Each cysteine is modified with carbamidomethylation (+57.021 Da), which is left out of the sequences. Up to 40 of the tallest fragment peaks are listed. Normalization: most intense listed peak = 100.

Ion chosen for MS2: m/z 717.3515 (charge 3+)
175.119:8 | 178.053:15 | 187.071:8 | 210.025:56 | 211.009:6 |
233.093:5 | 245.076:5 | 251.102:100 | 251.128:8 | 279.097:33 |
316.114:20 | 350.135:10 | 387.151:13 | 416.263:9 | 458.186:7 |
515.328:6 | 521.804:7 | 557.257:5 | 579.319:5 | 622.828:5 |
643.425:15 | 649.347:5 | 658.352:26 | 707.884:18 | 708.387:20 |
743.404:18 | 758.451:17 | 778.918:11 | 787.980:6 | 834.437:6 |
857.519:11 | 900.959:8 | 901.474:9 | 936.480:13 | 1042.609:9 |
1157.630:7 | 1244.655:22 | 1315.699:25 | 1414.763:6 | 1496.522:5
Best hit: DYADEAAVASDNAVDKVQLR
P(correct): 0.99
Also possible: none
Error: +1.8 ppm
Share of listed intensity explained: 79%
Cleavages seen: 15 of 19
Observed mass: 2149.033 Da
Residues whose order the peaks leave open: D1-Y2, D4-E5, N12-A13, Q18-L19
Peak identities: y1 at 175.119, internal-AD at 187.071, internal-DE at 245.076, a2 at 251.102, b2 at 279.097, internal-ADE at 316.114, b3 at 350.135, internal-ADEA at 387.151, y3 at 416.263, y4 at 515.328, y9^2+ at 521.804, y10^2+ at 579.319, y11^2+ at 622.828, y5 at 643.425, y12-H2O^2+ at 649.347, y12^2+ at 658.352, y13^2+ at 707.884, y13^2+ M+1 at 708.387, y14^2+ at 743.404, y6 at 758.451, y15^2+ at 778.918, y16-H2O^2+ at 834.437, y7 at 857.519, y17^2+ at 900.959, y18^2+ at 936.480, y9 at 1042.609, y10 at 1157.630, y11 at 1244.655, y12 at 1315.699, y13 at 1414.763

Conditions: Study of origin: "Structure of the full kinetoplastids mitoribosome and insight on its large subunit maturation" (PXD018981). The study's record names Leishmania tarentolae and Trypanosoma cruzi cruzi. Digestion enzyme: trypsin. Acquired on Q Exactive.